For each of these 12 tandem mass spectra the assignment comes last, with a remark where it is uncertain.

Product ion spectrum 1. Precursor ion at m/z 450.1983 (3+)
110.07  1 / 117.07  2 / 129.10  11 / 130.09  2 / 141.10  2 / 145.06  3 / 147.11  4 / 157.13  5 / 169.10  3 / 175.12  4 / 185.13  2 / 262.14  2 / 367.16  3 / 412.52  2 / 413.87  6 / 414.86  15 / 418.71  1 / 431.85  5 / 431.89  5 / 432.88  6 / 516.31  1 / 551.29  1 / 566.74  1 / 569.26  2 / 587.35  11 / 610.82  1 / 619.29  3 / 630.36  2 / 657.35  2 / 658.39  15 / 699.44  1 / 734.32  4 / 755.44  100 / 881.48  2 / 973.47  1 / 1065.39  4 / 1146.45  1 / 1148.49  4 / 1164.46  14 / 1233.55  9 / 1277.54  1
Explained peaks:
Imm-H	110.07
a2	157.13
y1	175.12
b2	185.13
y9	1065.39
y10-H2O	1146.45
y10	1164.46
y11	1277.54
Putative peptide: ALVADSHPESER plus a calcium ion in place of two protons (+37.947 Da), site not determined
Match probability: 40%
Other contenders: nothing close

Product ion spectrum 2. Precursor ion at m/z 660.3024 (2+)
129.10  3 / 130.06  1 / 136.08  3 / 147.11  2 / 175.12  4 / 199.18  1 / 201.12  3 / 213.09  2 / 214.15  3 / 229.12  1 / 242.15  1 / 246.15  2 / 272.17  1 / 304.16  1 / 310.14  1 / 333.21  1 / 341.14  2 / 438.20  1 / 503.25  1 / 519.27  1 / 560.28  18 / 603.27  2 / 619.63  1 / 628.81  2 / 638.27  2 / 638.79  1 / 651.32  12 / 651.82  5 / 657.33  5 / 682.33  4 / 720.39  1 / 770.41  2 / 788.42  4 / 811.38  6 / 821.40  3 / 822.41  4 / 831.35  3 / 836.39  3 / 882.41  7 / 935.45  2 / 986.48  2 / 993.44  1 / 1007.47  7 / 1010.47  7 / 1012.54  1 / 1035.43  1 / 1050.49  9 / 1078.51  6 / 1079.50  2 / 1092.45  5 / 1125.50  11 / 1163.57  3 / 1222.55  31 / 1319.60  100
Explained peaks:
Imm-Y	136.08
y1	175.12
y2	246.15
b3	310.14
PDQ internal	341.14
b4	438.20
y4	519.27
y10-NH3++	603.27
b6	638.27
y5	682.33
y6	811.38
y7	882.41
y8-NH3	993.44
y8	1010.47
y9	1125.50
y10	1222.55
p	1319.60
Putative peptide: PPDQAEYC[Carbamidomethyl]IAR
Match probability: 90%
Other contenders: nothing close
Error: -5.6 ppm
Cleavage: one end was not made by the enzyme

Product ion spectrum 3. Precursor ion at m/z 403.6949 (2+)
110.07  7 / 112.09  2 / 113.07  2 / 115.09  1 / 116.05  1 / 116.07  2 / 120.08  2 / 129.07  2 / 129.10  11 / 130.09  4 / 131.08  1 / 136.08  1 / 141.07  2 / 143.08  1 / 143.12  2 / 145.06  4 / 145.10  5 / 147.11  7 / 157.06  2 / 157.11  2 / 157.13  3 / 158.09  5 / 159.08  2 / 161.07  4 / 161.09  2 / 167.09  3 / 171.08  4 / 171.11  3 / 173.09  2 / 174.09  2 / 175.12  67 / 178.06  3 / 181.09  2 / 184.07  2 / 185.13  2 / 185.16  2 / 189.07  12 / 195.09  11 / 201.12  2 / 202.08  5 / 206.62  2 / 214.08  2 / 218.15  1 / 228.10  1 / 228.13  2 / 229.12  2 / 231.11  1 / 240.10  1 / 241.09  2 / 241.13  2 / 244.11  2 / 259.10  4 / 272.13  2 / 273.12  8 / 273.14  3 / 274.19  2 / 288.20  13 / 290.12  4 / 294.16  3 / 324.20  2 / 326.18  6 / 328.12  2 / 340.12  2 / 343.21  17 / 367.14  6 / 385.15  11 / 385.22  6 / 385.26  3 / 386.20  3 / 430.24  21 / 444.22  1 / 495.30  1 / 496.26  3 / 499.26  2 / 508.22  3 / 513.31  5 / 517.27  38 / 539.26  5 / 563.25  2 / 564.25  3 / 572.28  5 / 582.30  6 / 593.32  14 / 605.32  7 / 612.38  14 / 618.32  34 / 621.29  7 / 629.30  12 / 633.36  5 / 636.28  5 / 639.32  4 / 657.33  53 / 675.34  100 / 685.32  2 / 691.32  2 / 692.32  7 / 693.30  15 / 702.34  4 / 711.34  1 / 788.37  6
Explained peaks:
Imm-R-NH3	112.09
GT-CO internal	131.08
GT-H2O internal	141.07
y1-H2O	157.11
y1-NH3	158.09
GT internal	159.08
a2	161.07
y1	175.12
b2	189.07
y4-H2O++	206.62
b3	290.12
y3-NH3	326.18
y3	343.21
y4	430.24
y5-H2O	499.26
y5	517.27
y6	618.32
y7-H2O	657.33
y7	675.34
Putative peptide: MGTSSPAR
Match probability: 99%
Other contenders: nothing close
Error: +0.0 ppm
Cleavage: one end was not made by the enzyme

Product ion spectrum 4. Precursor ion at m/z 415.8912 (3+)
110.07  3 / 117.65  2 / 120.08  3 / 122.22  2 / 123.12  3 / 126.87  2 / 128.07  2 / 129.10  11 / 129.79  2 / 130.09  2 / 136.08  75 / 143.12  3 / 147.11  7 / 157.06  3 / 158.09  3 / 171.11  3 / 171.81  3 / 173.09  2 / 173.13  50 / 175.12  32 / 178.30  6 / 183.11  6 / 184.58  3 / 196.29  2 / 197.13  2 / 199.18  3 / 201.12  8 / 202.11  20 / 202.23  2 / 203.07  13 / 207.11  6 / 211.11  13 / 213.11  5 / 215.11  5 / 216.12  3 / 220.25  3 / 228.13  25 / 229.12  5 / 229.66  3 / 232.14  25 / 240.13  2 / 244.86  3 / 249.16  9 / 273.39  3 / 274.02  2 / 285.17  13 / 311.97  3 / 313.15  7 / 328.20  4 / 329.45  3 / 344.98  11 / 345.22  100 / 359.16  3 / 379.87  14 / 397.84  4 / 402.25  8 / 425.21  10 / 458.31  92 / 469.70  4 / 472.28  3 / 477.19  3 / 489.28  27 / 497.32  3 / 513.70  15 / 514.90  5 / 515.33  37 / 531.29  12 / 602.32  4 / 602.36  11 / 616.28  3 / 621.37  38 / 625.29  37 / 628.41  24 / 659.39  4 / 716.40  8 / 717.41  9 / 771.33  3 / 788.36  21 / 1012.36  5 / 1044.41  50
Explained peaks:
b2-H2O++	120.08
Imm-Y	136.08
IG-CO internal	143.12
y1-NH3	158.09
IG internal	171.11
y1	175.12
b4++	213.11
y2-NH3	215.11
y4++	229.66
y2	232.14
b2-NH3	240.13
b6++	313.15
b3	328.20
y3	345.22
b4	425.21
y4	458.31
y5	621.37
b6	625.29
b7-NH3	771.33
b7	788.36
Putative peptide: QKAD[Dehydrated]EAYLIGR
Match probability: 75%
Other contenders: QKADE[Dehydrated]AYLIGR (10%)
Localization is not certain.

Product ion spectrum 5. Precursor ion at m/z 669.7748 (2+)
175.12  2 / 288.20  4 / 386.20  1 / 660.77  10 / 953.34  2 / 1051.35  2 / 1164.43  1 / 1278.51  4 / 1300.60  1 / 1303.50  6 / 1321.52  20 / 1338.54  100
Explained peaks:
y1	175.12
y2	288.20
y3-NH3	386.20
p-H2O++	660.77
b8	1051.35
b9	1164.43
p	1338.54
Putative peptide: NHEEEMKDLR + a calcium ion in place of two protons (+37.947 Da) (site open)
Match probability: 40%
Other contenders: nothing close

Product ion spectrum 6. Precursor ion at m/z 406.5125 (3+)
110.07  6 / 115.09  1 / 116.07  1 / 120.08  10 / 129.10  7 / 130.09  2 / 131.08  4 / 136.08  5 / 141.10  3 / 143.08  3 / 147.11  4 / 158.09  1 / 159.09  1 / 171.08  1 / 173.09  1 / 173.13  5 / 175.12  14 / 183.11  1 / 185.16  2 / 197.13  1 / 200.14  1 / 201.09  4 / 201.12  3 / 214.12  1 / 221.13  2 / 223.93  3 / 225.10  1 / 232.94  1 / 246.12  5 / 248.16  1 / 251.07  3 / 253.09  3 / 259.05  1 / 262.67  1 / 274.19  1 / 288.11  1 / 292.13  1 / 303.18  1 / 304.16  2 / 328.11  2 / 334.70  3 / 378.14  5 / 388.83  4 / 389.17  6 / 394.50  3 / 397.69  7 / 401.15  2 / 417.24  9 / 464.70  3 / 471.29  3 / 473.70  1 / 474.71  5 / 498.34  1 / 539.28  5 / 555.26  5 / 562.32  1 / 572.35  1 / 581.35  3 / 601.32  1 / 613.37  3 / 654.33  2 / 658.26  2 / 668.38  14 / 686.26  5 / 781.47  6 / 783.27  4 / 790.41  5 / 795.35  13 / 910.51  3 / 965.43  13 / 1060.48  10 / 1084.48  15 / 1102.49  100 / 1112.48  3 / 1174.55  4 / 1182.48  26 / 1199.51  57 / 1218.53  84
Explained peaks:
Imm-H	110.07
y1-NH3	158.09
y1	175.12
a2	225.10
b2	253.09
y2	304.16
b7++	401.15
y3	417.24
y8-NH3++	474.71
b7-H2O	783.27
y8	965.43
y9-H2O	1084.48
y9	1102.49
Putative peptide: DHNIPGELER, carrying a calcium ion in place of two protons (+37.947 Da) at an undetermined site
Match probability: 90%
Other contenders: nothing close

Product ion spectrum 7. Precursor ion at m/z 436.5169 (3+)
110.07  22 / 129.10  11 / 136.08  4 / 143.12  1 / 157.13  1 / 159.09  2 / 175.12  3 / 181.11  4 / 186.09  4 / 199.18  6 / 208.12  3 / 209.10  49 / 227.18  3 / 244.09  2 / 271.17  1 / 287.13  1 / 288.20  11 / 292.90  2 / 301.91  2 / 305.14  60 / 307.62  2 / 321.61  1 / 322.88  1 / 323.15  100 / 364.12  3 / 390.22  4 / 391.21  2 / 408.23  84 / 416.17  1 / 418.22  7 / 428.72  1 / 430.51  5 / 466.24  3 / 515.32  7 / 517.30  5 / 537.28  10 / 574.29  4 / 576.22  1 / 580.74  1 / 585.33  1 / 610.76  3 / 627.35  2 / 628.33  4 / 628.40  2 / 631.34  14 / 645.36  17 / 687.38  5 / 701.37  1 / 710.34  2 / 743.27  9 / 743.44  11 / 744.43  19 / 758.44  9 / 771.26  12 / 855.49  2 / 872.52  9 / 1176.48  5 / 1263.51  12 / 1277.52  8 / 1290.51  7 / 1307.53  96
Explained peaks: no assignments
Putative peptide: no confident match

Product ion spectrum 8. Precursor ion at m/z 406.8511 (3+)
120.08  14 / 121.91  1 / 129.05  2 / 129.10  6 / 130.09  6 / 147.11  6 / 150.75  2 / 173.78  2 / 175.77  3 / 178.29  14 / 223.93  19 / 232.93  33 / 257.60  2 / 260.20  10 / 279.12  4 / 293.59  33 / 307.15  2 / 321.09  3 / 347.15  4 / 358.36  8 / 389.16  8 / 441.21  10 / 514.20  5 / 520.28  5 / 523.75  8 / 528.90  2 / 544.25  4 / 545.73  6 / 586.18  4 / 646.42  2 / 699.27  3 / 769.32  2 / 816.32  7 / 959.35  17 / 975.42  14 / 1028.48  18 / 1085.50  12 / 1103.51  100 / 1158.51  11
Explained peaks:
Imm-F	120.08
y1-H2O	129.10
y1-NH3	130.09
y1	147.11
y2	260.20
y7-H2O++	441.21
y4	520.28
y8++	523.75
b5	586.18
b6	699.27
y6-NH3	769.32
b8	959.35
y8-H2O	1028.48
y9-H2O	1085.50
y9	1103.51
Putative peptide: DGFIDLMELK, carrying a calcium ion in place of two protons (+37.947 Da) at an undetermined site
Match probability: 90%
Other contenders: nothing close

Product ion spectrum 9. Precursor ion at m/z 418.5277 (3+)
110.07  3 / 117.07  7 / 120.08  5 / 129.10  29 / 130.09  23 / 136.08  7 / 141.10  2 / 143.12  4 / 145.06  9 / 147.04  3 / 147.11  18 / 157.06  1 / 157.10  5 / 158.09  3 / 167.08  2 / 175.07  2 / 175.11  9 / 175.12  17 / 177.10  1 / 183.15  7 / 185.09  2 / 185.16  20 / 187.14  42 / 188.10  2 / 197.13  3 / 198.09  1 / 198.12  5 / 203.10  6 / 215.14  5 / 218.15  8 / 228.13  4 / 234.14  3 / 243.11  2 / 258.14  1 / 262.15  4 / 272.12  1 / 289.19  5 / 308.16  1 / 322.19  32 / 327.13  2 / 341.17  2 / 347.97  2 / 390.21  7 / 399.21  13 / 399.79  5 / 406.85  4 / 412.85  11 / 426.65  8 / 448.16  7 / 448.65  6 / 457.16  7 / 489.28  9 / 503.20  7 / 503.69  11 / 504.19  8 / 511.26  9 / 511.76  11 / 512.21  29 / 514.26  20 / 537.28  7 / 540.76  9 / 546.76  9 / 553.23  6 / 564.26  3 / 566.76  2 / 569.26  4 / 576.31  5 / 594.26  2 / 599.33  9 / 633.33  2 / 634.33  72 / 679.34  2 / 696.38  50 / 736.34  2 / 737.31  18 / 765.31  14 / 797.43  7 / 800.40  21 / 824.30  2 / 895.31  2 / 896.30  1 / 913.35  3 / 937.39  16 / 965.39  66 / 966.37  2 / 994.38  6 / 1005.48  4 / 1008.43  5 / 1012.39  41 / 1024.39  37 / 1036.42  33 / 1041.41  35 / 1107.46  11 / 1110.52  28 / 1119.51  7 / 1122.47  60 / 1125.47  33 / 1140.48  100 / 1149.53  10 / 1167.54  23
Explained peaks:
y1-H2O	129.10
y1-NH3	130.09
y1	147.11
a2	185.16
y2	218.15
AEA internal	272.12
y3	289.19
p-NH3+++	412.85
y10-H2O++	512.21
a7	737.31
b7	765.31
y8-H2O	824.30
y9	913.35
a9	937.39
b9	965.39
a10	1008.43
y10-NH3	1024.39
b10	1036.42
y10	1041.41
b11	1107.46
y11-H2O	1122.47
y11	1140.48
Putative peptide: IVQAEGEAEAAK, carrying a calcium ion in place of two protons (+37.947 Da) at an undetermined site
Match probability: 90%
Other contenders: nothing close

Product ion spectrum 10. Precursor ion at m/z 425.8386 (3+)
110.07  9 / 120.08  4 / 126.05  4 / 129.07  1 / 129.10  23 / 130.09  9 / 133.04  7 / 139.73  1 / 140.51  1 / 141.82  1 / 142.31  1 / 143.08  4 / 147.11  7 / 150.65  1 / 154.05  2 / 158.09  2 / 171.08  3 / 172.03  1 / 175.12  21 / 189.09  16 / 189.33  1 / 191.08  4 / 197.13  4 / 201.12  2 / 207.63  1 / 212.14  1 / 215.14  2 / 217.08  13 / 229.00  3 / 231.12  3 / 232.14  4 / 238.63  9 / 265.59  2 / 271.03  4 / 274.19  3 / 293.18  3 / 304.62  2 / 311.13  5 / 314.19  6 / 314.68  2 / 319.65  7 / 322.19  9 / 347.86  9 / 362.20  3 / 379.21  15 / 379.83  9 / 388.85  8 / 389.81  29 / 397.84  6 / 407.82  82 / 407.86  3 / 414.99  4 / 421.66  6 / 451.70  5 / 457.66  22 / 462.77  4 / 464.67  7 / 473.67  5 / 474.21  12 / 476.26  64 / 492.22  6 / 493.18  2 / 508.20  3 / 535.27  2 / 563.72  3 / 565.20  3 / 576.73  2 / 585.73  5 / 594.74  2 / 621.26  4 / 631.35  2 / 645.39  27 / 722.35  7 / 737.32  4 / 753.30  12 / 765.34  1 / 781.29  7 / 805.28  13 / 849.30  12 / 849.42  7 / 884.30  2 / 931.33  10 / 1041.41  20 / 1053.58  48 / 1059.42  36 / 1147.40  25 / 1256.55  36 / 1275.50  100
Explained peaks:
y1-H2O	129.10
y1-NH3	130.09
y1	147.11
a2	189.09
b2	217.08
y4	362.20
y9-H2O++	464.67
y9++	473.67
y11-H2O++	585.73
y11++	594.74
y10-H2O	1041.41
y10	1059.42
p	1275.50
Putative peptide: SEISENTDASGK, carrying a calcium ion in place of two protons (+37.947 Da) at an undetermined site
Match probability: 40%
Other contenders: nothing close

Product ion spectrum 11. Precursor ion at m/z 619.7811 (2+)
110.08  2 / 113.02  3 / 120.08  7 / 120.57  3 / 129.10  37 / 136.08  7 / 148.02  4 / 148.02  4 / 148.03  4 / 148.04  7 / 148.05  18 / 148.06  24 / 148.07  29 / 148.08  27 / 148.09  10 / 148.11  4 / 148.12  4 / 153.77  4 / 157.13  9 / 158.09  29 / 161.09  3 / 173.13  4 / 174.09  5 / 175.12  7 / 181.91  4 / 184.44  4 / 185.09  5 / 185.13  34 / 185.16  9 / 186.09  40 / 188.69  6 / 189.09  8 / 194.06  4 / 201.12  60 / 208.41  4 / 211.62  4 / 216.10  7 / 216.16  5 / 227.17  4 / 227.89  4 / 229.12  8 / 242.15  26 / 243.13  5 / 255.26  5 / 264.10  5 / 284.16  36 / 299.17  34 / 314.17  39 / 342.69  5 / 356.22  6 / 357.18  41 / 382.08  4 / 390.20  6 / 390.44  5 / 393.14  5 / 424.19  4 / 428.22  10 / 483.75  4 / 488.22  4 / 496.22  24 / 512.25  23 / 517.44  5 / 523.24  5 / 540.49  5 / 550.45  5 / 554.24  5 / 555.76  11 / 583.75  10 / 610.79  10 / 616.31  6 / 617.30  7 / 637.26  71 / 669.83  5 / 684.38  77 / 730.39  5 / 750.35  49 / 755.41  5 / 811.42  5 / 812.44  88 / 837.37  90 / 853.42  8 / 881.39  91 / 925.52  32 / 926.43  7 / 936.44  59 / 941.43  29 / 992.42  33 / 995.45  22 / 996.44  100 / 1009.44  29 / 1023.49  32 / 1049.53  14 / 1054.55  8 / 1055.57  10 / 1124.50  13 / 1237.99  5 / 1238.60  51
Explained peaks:
y1-H2O	129.10
a2	201.12
b2	229.12
b3	357.18
y4	390.20
b4	488.22
y9-H2O++	496.22
y6	637.26
y7	750.35
y8	881.39
y9-NH3	992.42
y9	1009.44
Putative peptide: DIQMISC[Carbamidomethyl]GADK at M+1
Match probability: 99%
Other contenders: nothing close

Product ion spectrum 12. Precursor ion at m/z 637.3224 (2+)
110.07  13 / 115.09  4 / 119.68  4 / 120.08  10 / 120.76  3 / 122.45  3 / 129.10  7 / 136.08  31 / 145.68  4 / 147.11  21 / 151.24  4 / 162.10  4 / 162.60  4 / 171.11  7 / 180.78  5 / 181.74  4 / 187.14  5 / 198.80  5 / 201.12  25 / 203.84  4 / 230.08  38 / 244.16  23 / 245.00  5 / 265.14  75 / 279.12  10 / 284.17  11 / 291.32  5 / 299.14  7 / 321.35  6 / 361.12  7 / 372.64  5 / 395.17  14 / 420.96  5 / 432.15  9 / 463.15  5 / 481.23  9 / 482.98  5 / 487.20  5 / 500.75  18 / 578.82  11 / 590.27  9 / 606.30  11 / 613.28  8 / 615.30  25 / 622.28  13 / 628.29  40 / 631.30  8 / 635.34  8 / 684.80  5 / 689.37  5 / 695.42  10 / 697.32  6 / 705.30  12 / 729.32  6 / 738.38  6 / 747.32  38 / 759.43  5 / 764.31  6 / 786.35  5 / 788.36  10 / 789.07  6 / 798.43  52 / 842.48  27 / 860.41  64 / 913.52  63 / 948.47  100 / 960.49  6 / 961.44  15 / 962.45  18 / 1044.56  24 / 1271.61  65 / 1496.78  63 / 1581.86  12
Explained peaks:
Imm-H	110.07
Imm-F	120.08
y1-H2O	129.10
y1	147.11
b2	230.08
y2	284.17
b3	361.12
b4	432.15
y6	695.42
b7	764.31
y7	842.48
y8	913.52
y9	1044.56
Putative peptide: D[Carbamidomethyl]GMAFNALIHK
Match probability: 55%
Other contenders: [Carbamidomethyl]-DGMAFNALIHK (10%)
Localization is not certain.

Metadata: organism=Homo sapiens. Protein digestion was performed with trypsin. The experiment used Orbitrap Fusion Lumos as its mass spectrometer. Note that fragments of known charge are reported as if singly charged.